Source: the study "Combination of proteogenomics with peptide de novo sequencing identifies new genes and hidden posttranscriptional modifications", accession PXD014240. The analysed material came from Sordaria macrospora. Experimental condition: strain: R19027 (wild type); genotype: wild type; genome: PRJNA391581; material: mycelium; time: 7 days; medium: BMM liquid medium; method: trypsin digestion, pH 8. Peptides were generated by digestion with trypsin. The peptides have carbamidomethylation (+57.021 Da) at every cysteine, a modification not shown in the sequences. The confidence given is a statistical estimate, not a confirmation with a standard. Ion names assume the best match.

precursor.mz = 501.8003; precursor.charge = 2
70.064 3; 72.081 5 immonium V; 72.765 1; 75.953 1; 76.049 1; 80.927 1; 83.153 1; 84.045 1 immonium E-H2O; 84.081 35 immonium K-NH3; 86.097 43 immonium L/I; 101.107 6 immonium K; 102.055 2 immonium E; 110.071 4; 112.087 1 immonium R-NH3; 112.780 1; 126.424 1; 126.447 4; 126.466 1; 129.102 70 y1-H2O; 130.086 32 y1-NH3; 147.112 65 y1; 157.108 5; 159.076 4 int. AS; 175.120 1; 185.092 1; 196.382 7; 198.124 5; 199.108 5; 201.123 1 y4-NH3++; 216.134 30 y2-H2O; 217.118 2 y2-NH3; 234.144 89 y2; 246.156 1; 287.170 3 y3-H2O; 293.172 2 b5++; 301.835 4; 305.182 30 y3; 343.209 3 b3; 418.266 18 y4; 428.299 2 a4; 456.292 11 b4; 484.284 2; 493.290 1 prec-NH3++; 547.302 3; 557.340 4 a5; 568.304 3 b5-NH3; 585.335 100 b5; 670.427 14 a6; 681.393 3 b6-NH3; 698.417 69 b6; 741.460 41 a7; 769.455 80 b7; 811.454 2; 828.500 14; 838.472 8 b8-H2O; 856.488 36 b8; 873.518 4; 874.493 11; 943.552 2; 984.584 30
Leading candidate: RSVLELASK 99%
Calculated monoisotopic mass: 1001.5869 Da; Matched intensity: 87%; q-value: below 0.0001; Protein match: V-type proton ATPase subunit H (SMACR_04272, A0A8S9A232); Position in protein: 73-81; Protein's organism: Sordaria macrospora; Neutral mass: 1001.586 Da; Residues the ladder does not order: R1-V3